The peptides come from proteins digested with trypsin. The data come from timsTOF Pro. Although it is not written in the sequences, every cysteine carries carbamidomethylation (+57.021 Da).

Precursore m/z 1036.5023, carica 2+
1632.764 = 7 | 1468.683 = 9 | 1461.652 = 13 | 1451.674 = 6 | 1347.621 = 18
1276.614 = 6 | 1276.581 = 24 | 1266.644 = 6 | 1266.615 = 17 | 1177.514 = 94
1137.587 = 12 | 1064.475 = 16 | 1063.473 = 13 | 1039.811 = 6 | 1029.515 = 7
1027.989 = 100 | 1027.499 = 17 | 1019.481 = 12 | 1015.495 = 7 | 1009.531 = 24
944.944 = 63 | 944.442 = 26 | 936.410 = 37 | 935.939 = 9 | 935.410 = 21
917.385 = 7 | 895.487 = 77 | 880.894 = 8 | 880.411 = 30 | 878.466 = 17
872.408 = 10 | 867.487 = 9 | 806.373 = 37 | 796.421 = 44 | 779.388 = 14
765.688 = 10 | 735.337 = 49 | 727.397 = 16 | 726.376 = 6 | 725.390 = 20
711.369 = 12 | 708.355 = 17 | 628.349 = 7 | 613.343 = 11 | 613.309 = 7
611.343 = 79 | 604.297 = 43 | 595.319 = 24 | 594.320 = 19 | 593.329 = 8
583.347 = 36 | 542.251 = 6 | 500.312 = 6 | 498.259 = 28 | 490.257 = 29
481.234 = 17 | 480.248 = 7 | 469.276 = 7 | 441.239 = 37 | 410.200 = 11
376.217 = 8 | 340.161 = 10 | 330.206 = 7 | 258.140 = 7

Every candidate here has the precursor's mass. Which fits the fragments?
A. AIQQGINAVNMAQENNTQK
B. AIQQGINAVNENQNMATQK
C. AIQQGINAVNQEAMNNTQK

Answer C: AIQQGINAVNQEAMNNTQK. b and y ions that find a matching peak: 17 for A, 15 for B and 22 for C.

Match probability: 99%
Annotated peaks: p-NH3++ at 1027.99, y10 at 1177.51, b6 at 611.34, b9 at 895.49, y6 at 735.34, b8 at 796.42, y5 at 604.30, y7 at 806.37, b4 at 441.24, a6 at 583.35, y16++ at 880.41, y4 at 490.26, b5 at 498.26, y17++ at 944.44, b10 at 1009.53, y11 at 1276.58, y8 at 935.41, b7 at 725.39, b6-NH3 at 594.32, y12 at 1347.62, b5-NH3 at 481.23, b9-NH3 at 878.47, p-H2O++ at 1027.50, b7-NH3 at 708.36, y9 iso1 at 1064.48, b8-NH3 at 779.39, y9 at 1063.47, y13 at 1461.65, b11 at 1137.59, y17-NH3++ at 935.94, y3 at 376.22, b6-H2O at 593.33, y2-NH3 at 258.14, b5-H2O at 480.25, b12 at 1266.64, b14-NH3 at 1451.67